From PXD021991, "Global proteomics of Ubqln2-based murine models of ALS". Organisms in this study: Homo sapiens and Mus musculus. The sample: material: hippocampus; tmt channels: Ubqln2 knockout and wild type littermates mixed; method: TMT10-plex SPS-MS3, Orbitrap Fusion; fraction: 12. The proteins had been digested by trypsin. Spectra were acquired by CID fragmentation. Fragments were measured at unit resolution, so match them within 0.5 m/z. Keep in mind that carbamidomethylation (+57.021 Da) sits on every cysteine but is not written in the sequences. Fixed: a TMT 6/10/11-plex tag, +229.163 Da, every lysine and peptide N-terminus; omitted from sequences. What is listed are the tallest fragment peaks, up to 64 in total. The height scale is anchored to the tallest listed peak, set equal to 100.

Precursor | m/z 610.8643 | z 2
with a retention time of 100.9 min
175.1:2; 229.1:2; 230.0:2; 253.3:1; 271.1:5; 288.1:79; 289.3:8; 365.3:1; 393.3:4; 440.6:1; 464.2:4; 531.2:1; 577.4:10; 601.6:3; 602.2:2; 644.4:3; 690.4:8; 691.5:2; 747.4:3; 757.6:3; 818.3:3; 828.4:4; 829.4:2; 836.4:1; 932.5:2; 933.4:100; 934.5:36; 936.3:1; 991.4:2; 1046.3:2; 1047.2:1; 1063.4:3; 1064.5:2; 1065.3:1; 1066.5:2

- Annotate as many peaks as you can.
  271.1 (y2-NH3) | 288.1 (y2) | 393.3 (b1) | 464.2 (b2) | 577.4 (b3) | 644.4 (y6) | 690.4 (b4) | 691.5 (b4+i) | 747.4 (b5) | 757.6 (y7) | 818.3 (b6) | 828.4 (y8) | 829.4 (y8+i) | 933.4 (b7) | 934.5 (b7+i)

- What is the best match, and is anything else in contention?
  YAIIGADLR, probability 99%

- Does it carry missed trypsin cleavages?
  It has none.

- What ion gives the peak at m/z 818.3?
  The signal at m/z 818.3 corresponds to b6, namely the first 6 residues (YAIIGA), charge 1+.